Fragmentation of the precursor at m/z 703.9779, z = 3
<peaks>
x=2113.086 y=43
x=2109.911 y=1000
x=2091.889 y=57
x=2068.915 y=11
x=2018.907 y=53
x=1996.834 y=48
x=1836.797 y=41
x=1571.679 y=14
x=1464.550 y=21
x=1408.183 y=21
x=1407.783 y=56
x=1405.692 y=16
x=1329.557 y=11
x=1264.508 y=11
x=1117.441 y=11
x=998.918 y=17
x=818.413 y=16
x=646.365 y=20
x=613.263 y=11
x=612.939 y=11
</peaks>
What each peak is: y(5) = 646.365; y(7) = 818.413; y(12) = 1571.679; y(14) = 1836.797; y(14)^3+ = 612.939; y(15) = 1996.834; y(15)^2+ = 998.918; b(11) = 1464.550; parent = 2109.911
Call: IC(cam)HQIEYYFGDFNLPR + a calcium ion in place of two protons (+37.947 Da) (site open)
P(correct): 40%

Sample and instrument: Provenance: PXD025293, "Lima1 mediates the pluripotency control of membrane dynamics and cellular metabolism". The sample material stems from Mus musculus. Conditions of this sample: treatment: proximity-dependent biotinylation of Lima1 interactors; extract: anti-biotin antibody enrichment of biotinylated peptides. The peptides come from proteins digested with trypsin. The instrument used was timsTOF Pro. Fragment m/z values are singly charged equivalents where a charge could be assigned, and as recorded otherwise.